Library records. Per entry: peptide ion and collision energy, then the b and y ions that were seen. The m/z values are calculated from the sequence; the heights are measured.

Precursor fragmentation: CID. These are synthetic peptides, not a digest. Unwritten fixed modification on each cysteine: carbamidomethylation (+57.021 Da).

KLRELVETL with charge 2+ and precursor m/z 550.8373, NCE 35
233.1496,20% "y2"
242.1863,1% "b2"
264.1686,1% "b4++"
320.7107,1% "b5++"
362.1922,7% "y3"
370.2449,6% "b6++"
398.2874,4% "b3"
430.2478,1% "y7++"
434.7662,32% "b7++"
461.2606,1% "y4"
485.2900,100% "b8++"
486.7899,1% "y8++"
574.3447,1% "y5"
640.4141,13% "b5"
703.3873,1% "y6"
739.4825,35% "b6"
859.4883,4% "y7"
868.5251,37% "b7"
969.5728,2% "b8"
972.5724,9% "y8"

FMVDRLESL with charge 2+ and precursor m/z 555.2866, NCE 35
219.1339,35% "y2"
279.1162,37% "b2"
325.1600,1% "b5++"
348.1765,5% "y3"
378.1846,8% "b3"
416.2322,3% "y7++"
446.2233,6% "b7++"
461.2606,5% "y4"
481.7524,10% "y8++"
489.7393,40% "b8++"
493.2115,5% "b4"
617.3617,6% "y5"
649.3126,6% "b5"
732.3887,29% "y6"
762.3967,16% "b6"
831.4570,100% "y7"
891.4393,65% "b7"
962.4976,4% "y8"
978.4713,13% "b8"

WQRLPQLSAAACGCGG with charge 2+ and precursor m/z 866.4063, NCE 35
293.0914,8% "y3"
315.1452,12% "b2"
350.1129,13% "y4"
471.2463,29% "b3"
505.2825,7% "b8++"
510.1435,50% "y5"
540.8011,9% "b9++"
576.3196,3% "b10++"
581.1807,60% "y6"
584.3303,73% "b4"
652.2178,50% "y7"
681.3831,9% "b5"
691.8535,14% "b12++"
709.3374,19% "y14++"
720.3643,14% "b13++"
723.2549,59% "y8"
800.3796,38% "b14++"
809.4417,36% "b6"
810.2869,100% "y9"
828.8903,56% "b15++"
922.5258,83% "b7"
923.3710,54% "y10"
1009.5578,39% "b8"
1051.4296,9% "y11"
1080.5948,63% "b9"
1148.4823,94% "y12"
1151.6320,82% "b10"
1222.6691,86% "b11"
1261.5664,28% "y13"
1382.6997,28% "b12"
1417.6675,26% "y14"
1439.7212,8% "b13"
1599.7518,1% "b14"

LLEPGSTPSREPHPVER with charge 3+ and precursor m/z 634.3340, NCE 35
202.1186,1% "y3++"
227.1754,7% "b2"
304.1616,1% "y2"
319.1745,1% "y5++"
356.2180,7% "b3"
367.7008,5% "y6++"
403.2299,1% "y3"
453.2708,1% "b4"
500.2827,4% "y4"
510.2727,2% "y8++"
510.2922,2% "b5"
519.7825,1% "b10++"
553.7887,3% "y9++"
597.3243,3% "b6"
602.3151,7% "y10++"
637.3416,1% "y5"
652.8389,1% "y11++"
696.3549,3% "y12++"
698.3719,1% "b7"
701.3597,2% "b13++"
734.3944,1% "y6"
773.3920,100% "y14++"
795.4247,1% "b8"
799.4203,1% "b15++"
837.9133,30% "y15++"
863.4370,2% "y7"
863.9416,2% "b16++"
882.4567,1% "b9"
894.4554,3% "y16++"
1019.5381,1% "y8"
1038.5579,1% "b10"
1167.6005,1% "b11"

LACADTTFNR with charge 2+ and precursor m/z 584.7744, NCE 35
175.1190,1% "y1"
185.1284,2% "b2"
289.1619,4% "y2"
319.6665,1% "y5++"
345.1591,15% "b3"
377.1799,1% "y6++"
412.6985,1% "y7++"
416.1962,6% "b4"
436.2303,10% "y3"
492.7138,100% "y8++"
528.2324,9% "y9++"
531.2231,8% "b5"
537.2780,11% "y4"
632.2708,4% "b6"
638.3256,17% "y5"
733.3185,3% "b7"
753.3526,33% "y6"
824.3897,36% "y7"
880.3869,2% "b8"
984.4203,21% "y8"
994.4299,2% "b9"
1055.4575,2% "y9"

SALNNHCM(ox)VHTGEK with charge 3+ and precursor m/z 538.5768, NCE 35
159.0764,3% "b2"
167.0921,1% "y3++"
217.6159,1% "y4++"
272.1605,3% "b3"
276.1554,1% "y2"
286.1454,1% "y5++"
319.1562,1% "b6++"
333.1768,2% "y3"
386.2034,1% "b4"
399.1716,1% "b7++"
409.1973,1% "y7++"
434.2245,4% "y4"
472.6893,1% "b8++"
489.2126,8% "y8++"
500.2463,2% "b5"
522.2235,1% "b9++"
557.7421,6% "y9++"
571.2834,5% "y5"
590.7529,4% "b10++"
614.7635,15% "y10++"
637.3052,2% "b6"
641.2768,2% "b11++"
669.7875,1% "b12++"
670.3519,2% "y6"
671.7850,50% "y11++"
728.3270,100% "y12++"
734.3088,21% "b13++"
763.8456,5% "y13++"
817.3873,1% "y7"
944.3713,1% "b8"
977.4179,1% "y8"
1043.4397,1% "b9"
1114.4768,1% "y9"
1180.4987,1% "b10"

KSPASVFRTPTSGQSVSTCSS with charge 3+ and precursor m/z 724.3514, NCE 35
216.1343,1% "b2"
313.1870,1% "b3"
353.1125,4% "y3"
359.2001,1% "b7++"
384.2242,1% "b4"
437.2507,4% "b8++"
454.1602,3% "y4"
471.2562,1% "b5"
487.7745,3% "b9++"
541.1923,21% "y5"
570.3246,2% "b6"
586.8248,10% "b11++"
630.3408,7% "b12++"
640.2607,6% "y6"
658.8515,14% "b13++"
766.3968,7% "b15++"
801.3649,4% "y15++"
815.9310,100% "b16++"
850.8990,2% "y16++"
855.3513,1% "y8"
859.4470,22% "b17++"
873.4941,2% "b8"
894.4150,3% "y17++"
909.9709,32% "b18++"
912.3727,2% "y9"
929.9336,1% "y18++"
974.5418,1% "b9"
978.4600,5% "y19++"
989.9862,39% "b19++"
999.4048,2% "y10"
1021.9760,9% "y20++"
1033.5022,6% "b20++"
1071.5946,1% "b10"
1100.4524,1% "y11"
1172.6422,1% "b11"
1197.5052,1% "y12"
1259.6743,1% "b12"
1298.5529,1% "y13"

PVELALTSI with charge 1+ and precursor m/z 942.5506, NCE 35
320.1816,1% "y3"
326.1711,16% "b3"
433.2657,1% "y4"
439.2551,22% "b4"
504.3028,2% "y5"
510.2922,63% "b5"
617.3868,7% "y6"
623.3763,100% "b6"
724.4240,91% "b7"
746.4294,4% "y7"
811.4560,63% "b8"
845.4979,1% "y8"

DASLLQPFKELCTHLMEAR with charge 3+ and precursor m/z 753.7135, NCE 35
246.1561,15% "y2"
274.1034,5% "b3"
310.1653,1% "y5++"
375.1987,5% "y3"
378.6947,6% "y6++"
387.1874,7% "b4"
429.2185,4% "y7++"
500.2715,10% "b5"
506.2391,11% "y4"
509.2339,5% "y8++"
565.2980,8% "b10++"
565.7759,8% "y9++"
619.3232,21% "y5"
628.3301,9% "b6"
630.2972,5% "y10++"
694.3447,8% "y11++"
725.3828,12% "b7"
756.3821,1% "y6"
767.8789,3% "y12++"
816.4053,100% "y13++"
820.9087,8% "b14++"
857.4298,11% "y7"
872.4512,41% "b8"
877.4507,14% "b15++"
880.4346,15% "y14++"
936.9766,40% "y15++"
942.9709,6% "b16++"
993.5186,10% "y16++"
1000.5462,5% "b9"
1007.4922,40% "b17++"
1017.4604,12% "y8"
1037.0347,13% "y17++"
1043.0109,4% "b18++"
1072.5532,2% "y18++"
1129.5887,6% "b10"
1130.5446,6% "y9"
1242.6729,3% "b11"
1259.5872,4% "y10"
1387.6820,3% "y11"
1402.7035,1% "b12"
1503.7512,1% "b13"
1534.7505,1% "y12"
1631.8032,1% "y13"